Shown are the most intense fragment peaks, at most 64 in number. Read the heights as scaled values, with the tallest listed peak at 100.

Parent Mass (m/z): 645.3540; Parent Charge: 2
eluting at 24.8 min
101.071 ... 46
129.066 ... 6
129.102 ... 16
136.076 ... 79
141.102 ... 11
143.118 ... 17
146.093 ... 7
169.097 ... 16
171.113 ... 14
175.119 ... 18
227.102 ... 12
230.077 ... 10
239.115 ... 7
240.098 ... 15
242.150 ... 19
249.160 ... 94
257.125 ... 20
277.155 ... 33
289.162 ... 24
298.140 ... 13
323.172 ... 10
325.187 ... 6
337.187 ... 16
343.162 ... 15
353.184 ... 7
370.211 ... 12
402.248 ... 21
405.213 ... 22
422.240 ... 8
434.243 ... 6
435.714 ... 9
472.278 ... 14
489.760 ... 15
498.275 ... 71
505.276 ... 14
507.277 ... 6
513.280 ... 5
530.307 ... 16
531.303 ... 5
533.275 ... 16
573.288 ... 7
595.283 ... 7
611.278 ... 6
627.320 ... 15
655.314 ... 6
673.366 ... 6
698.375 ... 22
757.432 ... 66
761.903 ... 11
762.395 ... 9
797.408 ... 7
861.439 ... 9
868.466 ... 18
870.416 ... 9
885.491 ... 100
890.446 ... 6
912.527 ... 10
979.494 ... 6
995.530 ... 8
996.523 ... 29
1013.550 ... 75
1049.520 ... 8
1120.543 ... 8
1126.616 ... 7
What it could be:
  YLQQINQLNR 0.99
Modifications: none | Formula: C56H92N18O17 | Monoisotopic mass: 1288.6888 Da | Backbone bonds with an ion: 7 of 9 | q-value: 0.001 | Stretches of unproven order: Y1-L2, I5-N6
Peaks accounted for: 101.071 Q immonium, 136.076 Y immonium, 175.119 y1, 242.150 int LQ, 249.160 a2, 257.125 int QQ, 277.155 b2, 289.162 y2, 370.211 int LQQ, 402.248 y3, 405.213 b3, 505.276 a4, 507.277 y8^2, 513.280 y4-NH3, 530.307 y4, 533.275 b4, 627.320 y5-NH3, 757.432 y6, 868.466 y7-NH3, 885.491 y7, 996.523 y8-NH3, 1013.550 y8

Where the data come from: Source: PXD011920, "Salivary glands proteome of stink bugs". Conditions of this sample: material: salivary glands (mature females); extract: soluble protein, trypsin digest. Proteins were proteolysed with trypsin. Source instrument: Q Exactive Plus.